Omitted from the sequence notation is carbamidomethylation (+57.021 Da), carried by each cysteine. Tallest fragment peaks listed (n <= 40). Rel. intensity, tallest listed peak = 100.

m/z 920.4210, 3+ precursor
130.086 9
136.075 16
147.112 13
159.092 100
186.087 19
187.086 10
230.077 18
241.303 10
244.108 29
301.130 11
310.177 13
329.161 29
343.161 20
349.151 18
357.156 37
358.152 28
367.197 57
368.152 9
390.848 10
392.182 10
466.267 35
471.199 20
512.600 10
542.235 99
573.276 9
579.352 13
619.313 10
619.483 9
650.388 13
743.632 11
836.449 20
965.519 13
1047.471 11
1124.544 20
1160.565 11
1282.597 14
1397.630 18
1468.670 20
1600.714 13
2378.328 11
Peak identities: {"y1-17": 130.086, "imm(Y)": 136.075, "y1": 147.112, "imm(W)": 159.092, "internal NA": 186.087, "internal DN": 230.077, "internal GW": 244.108, "internal WN": 301.130, "y2": 310.177, "a3": 329.161, "internal IDN": 343.161, "internal NAY": 349.151, "b3": 357.156, "internal GWN": 358.152, "y3": 367.197, "internal YID": 392.182, "y4": 466.267, "b4": 471.199, "b5": 542.235, "y5": 579.352, "y6": 650.388, "y8": 836.449, "y10": 1124.544, "y12": 1282.597, "y13": 1397.630, "y14": 1468.670}
Possible peptides: {"(ac)-AGWNAYIDNLMADGTCQDAAIVGYK": "99%"}
Formula: C120H179N31O40S2
Intensity explained: 83%
Cleavages seen: 14 of 24
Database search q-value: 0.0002
Organism: Homo sapiens
Stretches of unproven order: A1-W3, Y6-M11, G14-T15, C16-Q17, D18-A19

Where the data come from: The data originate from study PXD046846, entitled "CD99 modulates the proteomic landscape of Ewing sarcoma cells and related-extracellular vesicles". The sample originates from Homo sapiens. Proteolytic enzyme: trypsin. Tandem mass spectra were obtained on Q Exactive.